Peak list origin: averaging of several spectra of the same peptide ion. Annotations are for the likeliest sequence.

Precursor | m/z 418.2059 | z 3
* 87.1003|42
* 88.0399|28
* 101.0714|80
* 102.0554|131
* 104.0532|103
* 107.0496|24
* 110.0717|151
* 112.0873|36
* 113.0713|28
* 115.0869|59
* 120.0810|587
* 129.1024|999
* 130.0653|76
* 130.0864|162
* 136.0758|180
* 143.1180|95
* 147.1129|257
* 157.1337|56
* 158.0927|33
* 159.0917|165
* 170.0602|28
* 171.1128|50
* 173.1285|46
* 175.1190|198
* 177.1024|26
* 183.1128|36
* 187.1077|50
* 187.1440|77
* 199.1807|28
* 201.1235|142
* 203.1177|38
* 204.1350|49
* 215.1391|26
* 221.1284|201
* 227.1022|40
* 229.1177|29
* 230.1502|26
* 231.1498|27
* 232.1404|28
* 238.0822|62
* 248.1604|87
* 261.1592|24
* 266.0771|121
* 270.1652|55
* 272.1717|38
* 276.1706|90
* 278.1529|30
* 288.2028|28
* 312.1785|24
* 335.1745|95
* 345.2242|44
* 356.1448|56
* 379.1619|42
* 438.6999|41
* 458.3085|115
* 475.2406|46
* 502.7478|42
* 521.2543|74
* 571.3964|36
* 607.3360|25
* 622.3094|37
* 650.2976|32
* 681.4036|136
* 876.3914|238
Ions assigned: 102.0554 = imm E | 104.0532 = imm M | 120.0810 = imm F | 129.1024 = y1-H2O | 130.0864 = y1-NH3 | 147.1129 = y1 | 159.0917 = imm W | 221.1284 = a2 | 278.1529 = y2 | 335.1745 = y3 | 356.1448 = int. PEE | 438.6999 = y7++ | 502.7478 = y8++ | 521.2543 = y4 | 650.2976 = y5 | 876.3914 = y7
Ranked matches:
* TFKPEEWGMK (prob. 99%)
Modified residues: none; Elemental formula: C58H85N13O16S; Calculated mass: 1251.5958 Da; Bond coverage: 7 of 9; From protein: NADH-quinone oxidoreductase subunit C/D (nuoC, P33599); Taxon: Escherichia coli; Order not fixed by the main ion series: T1-F2, P4-E5

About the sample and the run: The specimen is from Escherichia coli. The experiment used HCD for fragmentation.